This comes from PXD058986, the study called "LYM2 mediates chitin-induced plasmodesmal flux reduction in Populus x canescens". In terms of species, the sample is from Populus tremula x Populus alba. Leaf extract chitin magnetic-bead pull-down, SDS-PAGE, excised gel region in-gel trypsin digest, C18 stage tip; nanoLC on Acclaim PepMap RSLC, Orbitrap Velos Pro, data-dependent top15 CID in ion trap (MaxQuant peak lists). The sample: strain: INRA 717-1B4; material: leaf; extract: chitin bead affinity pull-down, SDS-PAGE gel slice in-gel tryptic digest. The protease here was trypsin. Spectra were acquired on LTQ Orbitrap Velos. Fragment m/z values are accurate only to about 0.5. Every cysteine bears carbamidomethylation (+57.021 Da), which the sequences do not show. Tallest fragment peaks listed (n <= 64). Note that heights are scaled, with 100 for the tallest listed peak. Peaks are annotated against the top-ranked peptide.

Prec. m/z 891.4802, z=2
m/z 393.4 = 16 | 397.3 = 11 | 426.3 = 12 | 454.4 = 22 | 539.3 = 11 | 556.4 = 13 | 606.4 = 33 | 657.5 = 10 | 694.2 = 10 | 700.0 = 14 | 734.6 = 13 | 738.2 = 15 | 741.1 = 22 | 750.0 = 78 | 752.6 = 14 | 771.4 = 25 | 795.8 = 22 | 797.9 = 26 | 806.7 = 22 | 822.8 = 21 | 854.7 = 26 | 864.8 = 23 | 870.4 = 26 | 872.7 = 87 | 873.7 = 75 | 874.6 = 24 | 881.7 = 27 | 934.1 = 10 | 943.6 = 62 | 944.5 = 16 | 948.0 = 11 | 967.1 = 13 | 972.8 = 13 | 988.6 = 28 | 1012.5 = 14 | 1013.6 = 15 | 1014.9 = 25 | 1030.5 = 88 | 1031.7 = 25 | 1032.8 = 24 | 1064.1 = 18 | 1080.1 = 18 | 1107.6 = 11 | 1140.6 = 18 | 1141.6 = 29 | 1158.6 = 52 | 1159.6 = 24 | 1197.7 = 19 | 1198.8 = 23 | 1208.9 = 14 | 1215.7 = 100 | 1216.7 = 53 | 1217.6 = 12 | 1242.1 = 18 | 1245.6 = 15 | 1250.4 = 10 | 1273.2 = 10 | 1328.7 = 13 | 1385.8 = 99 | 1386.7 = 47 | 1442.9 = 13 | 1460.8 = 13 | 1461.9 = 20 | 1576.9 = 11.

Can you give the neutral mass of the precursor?
1780.946 Da, calculated as (m/z − 1.00728) × 2.

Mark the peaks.
393.4 y3, 556.4 y4, 657.5 y5, 771.4 y6, 872.7 y7, 943.6 y8, 1030.5 y9, 1158.6 y10, 1215.7 y11, 1328.7 y12, 1385.8 y13, 750.0 y14^2, 806.7 y15^2, 397.3 b4, 454.4 b5, 752.6 b8, 1460.8 b15, 1012.5 y9-18, 1140.6 y10-18, 1141.6 y10-17, 1197.7 y11-18, 606.4 b7-18, 734.6 b8-18, 1107.6 b12-18, 1208.9 b13-18, 1442.9 b15-18, 426.3 a5, 539.3 y4-17 or a6, 944.5 y8 iso1, 1031.7 y9 iso1, 1159.6 y10 iso1, 1216.7 y11 iso1, 1386.7 y13 iso1

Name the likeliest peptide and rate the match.
IGLIGLGQSATNTYAFR
Match confidence: 99%